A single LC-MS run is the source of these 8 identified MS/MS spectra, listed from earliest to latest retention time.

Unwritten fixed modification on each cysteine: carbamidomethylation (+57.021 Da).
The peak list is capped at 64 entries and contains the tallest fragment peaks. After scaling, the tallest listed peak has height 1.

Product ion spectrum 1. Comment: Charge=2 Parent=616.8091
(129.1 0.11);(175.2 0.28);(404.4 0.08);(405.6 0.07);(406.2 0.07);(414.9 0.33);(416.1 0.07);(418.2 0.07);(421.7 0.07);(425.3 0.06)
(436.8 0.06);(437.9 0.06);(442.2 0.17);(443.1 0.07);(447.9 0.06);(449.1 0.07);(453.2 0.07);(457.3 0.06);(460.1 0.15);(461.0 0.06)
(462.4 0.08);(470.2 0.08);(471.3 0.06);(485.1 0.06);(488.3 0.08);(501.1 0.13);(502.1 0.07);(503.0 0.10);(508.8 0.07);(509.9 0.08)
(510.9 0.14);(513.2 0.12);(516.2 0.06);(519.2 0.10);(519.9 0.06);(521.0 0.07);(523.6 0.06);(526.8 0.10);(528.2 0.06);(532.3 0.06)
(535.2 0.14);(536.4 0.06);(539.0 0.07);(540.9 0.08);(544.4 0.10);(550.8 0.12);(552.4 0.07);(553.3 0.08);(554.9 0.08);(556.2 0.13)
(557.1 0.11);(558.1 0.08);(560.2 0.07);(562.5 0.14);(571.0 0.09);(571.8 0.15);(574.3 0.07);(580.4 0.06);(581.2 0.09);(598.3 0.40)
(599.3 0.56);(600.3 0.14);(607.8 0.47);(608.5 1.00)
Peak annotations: 129.1 y1-H2O, 404.4 y3, 519.2 y4, 607.8 prec-H2O++
Top candidate: QQAKEEDKEK (prob. 90%)
Mass error: -0.6 ppm; Share of listed intensity explained: 9%; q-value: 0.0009

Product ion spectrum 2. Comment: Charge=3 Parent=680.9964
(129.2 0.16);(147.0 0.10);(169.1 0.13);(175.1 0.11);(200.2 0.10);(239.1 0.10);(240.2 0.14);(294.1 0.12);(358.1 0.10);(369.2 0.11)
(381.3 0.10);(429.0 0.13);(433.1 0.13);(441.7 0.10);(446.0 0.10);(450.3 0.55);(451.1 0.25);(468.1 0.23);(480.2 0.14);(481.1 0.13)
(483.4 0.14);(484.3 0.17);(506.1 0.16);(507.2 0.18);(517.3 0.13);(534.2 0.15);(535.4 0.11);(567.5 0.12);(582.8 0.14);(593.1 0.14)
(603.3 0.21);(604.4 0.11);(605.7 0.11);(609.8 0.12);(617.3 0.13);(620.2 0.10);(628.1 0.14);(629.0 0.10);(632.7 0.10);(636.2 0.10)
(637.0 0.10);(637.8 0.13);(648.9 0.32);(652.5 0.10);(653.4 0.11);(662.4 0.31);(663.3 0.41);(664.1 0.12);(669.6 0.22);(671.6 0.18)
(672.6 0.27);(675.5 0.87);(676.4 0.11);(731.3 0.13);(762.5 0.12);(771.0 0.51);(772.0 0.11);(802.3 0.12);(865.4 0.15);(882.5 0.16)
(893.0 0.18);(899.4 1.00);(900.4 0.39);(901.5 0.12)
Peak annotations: 129.2 b2++, 175.1 y1, 239.1 b2-H2O, 369.2 b3-NH3, 441.7 b8++, 450.3 y8++, 507.2 b9++, 603.3 y5, 620.2 b11++, 731.3 y6, 771.0 y14++, 802.3 y7, 865.4 b8-NH3, 893.0 y16++, 899.4 y8, 900.4 y8 M+1
Top candidate: QKEDPVANMEPAQGENKR (prob. 99%)
Mass error: -1.0 ppm; Share of listed intensity explained: 34%; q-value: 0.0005

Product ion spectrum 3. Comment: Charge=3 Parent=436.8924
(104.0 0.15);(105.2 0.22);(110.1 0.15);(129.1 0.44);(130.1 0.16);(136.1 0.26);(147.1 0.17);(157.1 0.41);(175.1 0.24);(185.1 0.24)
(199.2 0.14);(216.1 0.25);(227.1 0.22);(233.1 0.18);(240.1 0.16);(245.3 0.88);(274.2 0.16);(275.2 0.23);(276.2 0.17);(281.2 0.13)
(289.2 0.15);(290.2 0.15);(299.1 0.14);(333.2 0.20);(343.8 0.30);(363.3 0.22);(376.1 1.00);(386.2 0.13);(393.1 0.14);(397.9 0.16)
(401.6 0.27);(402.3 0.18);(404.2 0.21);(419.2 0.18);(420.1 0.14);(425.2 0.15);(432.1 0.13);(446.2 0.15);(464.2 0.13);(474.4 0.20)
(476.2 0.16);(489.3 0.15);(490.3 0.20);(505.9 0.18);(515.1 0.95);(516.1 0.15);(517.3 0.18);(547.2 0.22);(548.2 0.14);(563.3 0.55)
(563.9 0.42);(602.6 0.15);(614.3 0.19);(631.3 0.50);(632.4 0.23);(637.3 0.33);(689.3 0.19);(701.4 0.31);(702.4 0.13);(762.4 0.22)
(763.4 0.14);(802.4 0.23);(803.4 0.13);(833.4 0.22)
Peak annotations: 104.0 imm. M, 129.1 y1-H2O, 147.1 y1, 216.1 b2, 274.2 b5++, 275.2 y2, 386.2 y3-H2O, 404.2 y3, 476.2 b4, 517.3 y4, 547.2 b5, 631.3 y5, 632.4 y5 M+1, 762.4 y6, 833.4 y7
Top candidate: SQM[Oxidation]LAMNIEKK (prob. 95%)
Mass error: -1.8 ppm; Share of listed intensity explained: 22%; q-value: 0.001; From protein: Eukaryotic translation initiation factor 3 subunit E (Eif3e, P60229); Location: 415-425

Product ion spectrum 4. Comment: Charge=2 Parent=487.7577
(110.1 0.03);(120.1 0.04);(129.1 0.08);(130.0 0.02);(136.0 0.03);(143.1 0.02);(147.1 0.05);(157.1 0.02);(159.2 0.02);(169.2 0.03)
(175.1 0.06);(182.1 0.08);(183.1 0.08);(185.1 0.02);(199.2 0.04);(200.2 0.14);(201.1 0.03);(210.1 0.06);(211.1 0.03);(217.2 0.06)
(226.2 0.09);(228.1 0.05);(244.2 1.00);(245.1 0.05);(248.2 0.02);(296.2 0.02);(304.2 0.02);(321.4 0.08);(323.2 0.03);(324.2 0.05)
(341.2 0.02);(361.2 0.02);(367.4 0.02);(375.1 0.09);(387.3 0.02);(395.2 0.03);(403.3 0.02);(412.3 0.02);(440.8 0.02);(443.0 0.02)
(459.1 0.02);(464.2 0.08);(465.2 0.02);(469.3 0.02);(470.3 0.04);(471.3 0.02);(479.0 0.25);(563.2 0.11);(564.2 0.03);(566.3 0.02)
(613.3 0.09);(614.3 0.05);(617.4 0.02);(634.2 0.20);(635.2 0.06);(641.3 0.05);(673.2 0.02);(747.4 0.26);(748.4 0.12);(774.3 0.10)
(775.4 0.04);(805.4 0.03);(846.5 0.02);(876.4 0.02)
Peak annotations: 157.1 y1-H2O, 175.1 y1, 200.2 a2, 210.1 b2-H2O, 228.1 b2, 304.2 y2, 323.2 b3-H2O, 324.2 b3-NH3, 341.2 b3, 395.2 b4-NH3, 412.3 b4, 464.2 y3, 465.2 y3 M+1, 479.0 prec-H2O++, 563.2 y4, 564.2 y4 M+1, 634.2 y5, 635.2 y5 M+1, 747.4 y6, 748.4 y6 M+1
Top candidate: QVIAVCER (prob. 99%)
Mass error: -0.7 ppm; Share of listed intensity explained: 38%; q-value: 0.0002; From protein: Vacuolar protein sorting-associated protein 11 homolog (Vps11, Q91W86); Location: 704-711

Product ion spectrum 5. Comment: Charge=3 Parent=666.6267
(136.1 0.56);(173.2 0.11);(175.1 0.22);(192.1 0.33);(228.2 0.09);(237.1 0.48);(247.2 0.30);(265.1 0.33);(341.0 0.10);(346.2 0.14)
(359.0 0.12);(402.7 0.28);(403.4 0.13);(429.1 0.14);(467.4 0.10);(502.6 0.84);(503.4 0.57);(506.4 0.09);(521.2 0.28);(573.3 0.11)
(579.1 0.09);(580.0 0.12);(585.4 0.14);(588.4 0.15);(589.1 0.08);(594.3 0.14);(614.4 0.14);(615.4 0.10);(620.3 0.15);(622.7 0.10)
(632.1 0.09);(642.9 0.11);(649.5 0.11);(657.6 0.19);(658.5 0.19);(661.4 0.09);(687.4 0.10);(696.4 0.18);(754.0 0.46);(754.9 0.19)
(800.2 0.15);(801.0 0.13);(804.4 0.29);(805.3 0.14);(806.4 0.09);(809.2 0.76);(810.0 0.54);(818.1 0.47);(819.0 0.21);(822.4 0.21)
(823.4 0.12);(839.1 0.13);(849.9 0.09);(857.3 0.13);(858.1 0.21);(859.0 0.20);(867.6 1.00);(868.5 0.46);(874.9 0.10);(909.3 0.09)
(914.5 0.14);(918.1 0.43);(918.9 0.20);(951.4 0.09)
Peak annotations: 175.1 y1 or b2, 622.7 b12++, 642.9 y10++, 687.4 b13++, 754.0 y5, 754.9 y5 M+1, 839.1 b15++, 858.1 b9
Top candidate: SSPESPEGSERTEM[Oxidation]RM[Oxidation]R (prob. 90%)
Mass error: +0.2 ppm; Share of listed intensity explained: 10%; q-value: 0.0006; From protein: Regulator of G-protein signaling 20 (Rgs20, E9Q720); Location: 152-168

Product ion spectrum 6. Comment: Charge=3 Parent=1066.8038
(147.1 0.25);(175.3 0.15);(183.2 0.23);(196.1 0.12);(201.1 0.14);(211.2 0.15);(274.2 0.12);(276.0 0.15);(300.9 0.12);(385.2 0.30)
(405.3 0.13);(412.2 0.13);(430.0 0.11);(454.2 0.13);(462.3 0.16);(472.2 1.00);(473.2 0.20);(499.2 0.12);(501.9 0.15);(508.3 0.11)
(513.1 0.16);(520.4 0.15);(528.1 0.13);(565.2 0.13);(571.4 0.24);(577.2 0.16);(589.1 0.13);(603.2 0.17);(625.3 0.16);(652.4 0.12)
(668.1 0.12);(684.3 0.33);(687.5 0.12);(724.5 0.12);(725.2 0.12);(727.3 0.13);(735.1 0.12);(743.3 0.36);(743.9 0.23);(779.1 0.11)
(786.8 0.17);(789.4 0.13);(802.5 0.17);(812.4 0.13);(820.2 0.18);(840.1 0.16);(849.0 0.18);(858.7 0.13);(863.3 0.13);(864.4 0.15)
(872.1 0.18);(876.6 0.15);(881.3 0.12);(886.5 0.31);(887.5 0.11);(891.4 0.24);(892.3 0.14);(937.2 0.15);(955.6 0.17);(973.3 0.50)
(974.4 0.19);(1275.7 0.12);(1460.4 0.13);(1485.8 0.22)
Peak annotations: 385.2 y3, 472.2 y4, 473.2 y4 M+1, 571.4 y5, 577.2 b6-H2O, 684.3 y6, 743.3 y14++, 820.2 b8-H2O, 886.5 y8, 887.5 y8 M+1, 1275.7 y12, 1485.8 y14
Top candidate: SM[Oxidation]SSEGENSEGSDGGAQSPLSNTSSDLVSPLR (prob. 90%)
Mass error: -0.2 ppm; Share of listed intensity explained: 31%; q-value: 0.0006; From protein: E3 ubiquitin-protein ligase listerin (Ltn1, Q6A009); Location: 555-586

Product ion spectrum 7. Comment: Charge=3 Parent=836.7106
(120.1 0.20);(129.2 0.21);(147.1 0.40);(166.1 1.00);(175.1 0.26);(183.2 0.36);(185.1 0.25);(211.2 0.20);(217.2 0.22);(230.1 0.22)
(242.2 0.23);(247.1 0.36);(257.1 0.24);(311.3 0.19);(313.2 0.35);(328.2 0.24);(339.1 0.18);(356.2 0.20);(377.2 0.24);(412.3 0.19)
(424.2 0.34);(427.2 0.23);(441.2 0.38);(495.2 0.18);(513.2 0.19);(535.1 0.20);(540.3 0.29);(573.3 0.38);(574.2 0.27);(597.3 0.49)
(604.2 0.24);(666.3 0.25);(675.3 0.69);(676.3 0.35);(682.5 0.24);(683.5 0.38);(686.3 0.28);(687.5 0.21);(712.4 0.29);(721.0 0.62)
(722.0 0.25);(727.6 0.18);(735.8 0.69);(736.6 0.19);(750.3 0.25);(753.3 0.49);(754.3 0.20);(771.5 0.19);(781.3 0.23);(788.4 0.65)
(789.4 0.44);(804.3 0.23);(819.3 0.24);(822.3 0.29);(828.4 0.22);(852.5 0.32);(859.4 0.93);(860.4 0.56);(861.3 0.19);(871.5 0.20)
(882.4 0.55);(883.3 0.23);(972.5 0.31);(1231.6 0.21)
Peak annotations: 120.1 imm. F, 129.2 y1-H2O, 147.1 y1, 247.1 b2, 377.2 y6++, 424.2 y3, 666.3 y5, 683.5 b13++, 721.0 y12++, 750.3 b7, 753.3 y6, 754.3 y6 M+1, 771.5 y13++, 882.4 y7, 883.3 y7 M+1
Top candidate: VM[Oxidation]PFSTACGTPLSNFESNQNYK (prob. 90%)
Mass error: +0.1 ppm; Share of listed intensity explained: 24%; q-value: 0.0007; From protein: Isoleucine--tRNA ligase, cytoplasmic (Iars1, Q8BU30); Location: 178-199

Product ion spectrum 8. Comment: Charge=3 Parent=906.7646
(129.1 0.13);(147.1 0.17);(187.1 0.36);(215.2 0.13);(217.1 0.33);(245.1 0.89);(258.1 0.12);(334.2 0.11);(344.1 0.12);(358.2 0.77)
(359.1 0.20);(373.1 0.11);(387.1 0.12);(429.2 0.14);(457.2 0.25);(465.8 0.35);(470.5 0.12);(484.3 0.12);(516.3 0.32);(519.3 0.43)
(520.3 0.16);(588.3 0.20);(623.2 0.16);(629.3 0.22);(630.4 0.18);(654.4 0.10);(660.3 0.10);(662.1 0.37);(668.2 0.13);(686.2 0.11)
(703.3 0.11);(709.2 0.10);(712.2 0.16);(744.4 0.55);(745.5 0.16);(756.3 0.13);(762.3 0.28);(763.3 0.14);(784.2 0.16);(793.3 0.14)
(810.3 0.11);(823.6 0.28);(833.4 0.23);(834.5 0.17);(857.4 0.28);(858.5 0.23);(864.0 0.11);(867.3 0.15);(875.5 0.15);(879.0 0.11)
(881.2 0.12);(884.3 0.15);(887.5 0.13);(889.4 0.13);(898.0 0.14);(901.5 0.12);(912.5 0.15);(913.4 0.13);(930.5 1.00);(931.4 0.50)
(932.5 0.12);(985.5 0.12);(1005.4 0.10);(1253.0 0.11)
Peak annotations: 187.1 a2, 215.2 b2, 429.2 y8++, 516.3 y5, 629.3 y6, 712.2 y18+++, 744.4 y7, 745.5 y7 M+1, 857.4 y8, 867.3 b14++ or y15++, 985.5 y9
Top candidate: TLPCLHTYCQDCLAQLDIGGQVR (prob. 90%)
Mass error: -0.1 ppm; Share of listed intensity explained: 19%; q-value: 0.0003; From protein: E3 ubiquitin-protein ligase TRIM56 (Trim56, Q80VI1); Location: 33-55

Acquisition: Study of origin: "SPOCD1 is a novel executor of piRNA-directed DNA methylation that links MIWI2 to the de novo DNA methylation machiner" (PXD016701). Organism(s): Mus musculus. Recorded for this sample: material: foetal testis; time: embryonic day 16.5; genotype: wild type; treatment: benzonase; extract: anti-HA immunoprecipitation. Cleavage enzyme: trypsin. The spectra come from Orbitrap Fusion Lumos, and fragmentation was by HCD. Fragment m/z values are accurate only to about 0.5.